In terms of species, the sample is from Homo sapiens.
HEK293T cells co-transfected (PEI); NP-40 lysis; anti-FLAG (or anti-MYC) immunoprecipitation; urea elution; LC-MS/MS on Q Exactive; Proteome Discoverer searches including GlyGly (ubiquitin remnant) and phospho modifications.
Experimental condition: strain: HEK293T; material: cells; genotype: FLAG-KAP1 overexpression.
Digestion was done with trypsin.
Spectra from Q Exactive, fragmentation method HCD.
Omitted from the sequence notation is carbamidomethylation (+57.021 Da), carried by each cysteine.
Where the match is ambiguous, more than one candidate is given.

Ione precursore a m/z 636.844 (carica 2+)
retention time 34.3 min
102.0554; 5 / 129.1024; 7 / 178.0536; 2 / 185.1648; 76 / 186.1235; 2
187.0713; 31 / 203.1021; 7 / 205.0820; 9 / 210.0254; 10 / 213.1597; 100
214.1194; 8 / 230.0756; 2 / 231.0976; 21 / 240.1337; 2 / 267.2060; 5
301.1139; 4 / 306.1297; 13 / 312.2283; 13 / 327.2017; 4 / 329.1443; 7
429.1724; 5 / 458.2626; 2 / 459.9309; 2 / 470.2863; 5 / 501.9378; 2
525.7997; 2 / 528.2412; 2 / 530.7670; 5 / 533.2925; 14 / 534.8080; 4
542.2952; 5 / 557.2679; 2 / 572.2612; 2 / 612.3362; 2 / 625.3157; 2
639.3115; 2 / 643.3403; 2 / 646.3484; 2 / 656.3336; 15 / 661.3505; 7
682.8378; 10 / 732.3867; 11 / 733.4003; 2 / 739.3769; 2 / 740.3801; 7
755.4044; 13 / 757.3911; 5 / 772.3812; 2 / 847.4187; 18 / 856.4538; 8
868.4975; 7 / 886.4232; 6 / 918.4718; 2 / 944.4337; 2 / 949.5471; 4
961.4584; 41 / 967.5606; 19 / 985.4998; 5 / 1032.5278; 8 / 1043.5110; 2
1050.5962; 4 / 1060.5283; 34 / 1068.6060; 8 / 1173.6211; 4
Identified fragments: 205.0820 y2 +EG, 306.1297 y3 +T, 533.2925 y5 +KV, 661.3505 y6 +Q, 732.3867 y7 +A, 847.4187 y8 +D, 961.4584 y9 +N, 1060.5283 y10 +V, 530.7670 y10++, 1173.6211 y11 +L, 213.1597 b2 +VL, 312.2283 b3 +V, 612.3362 b6 +NDA, 868.4975 b8 +QK, 967.5606 b9 +V, 1068.6060 b10 +T, 534.8080 b10++, 187.0713 y2-H2O, 643.3403 y6-H2O, 944.4337 y9-NH3, 949.5471 b9-H2O, 1050.5962 b10-H2O, 525.7997 b10-H2O++, 185.1648 a2, 186.1235 internal VN-CO, 203.1021 internal TE-CO, 214.1194 internal VN, 230.0756 internal ND, 231.0976 internal TE, 301.1139 internal NDA, 327.2017 internal LVN, 329.1443 internal VND, 429.1724 internal NDAQ, 458.2626 internal KVTE, 102.0554 imm(E)
Match: VLVNDAQKVTEG [99%]
Mods: none
Theoretical neutral mass: 1271.6721 Da
Share of listed intensity explained: 78%
Bond coverage: 10 of 11
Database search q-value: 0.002
Protein: Transcription intermediary factor 1-beta (TRIM28, Q13263)
Species: Homo sapiens
Termini: one end was not made by the enzyme
Residues whose order the peaks leave open: E11-G12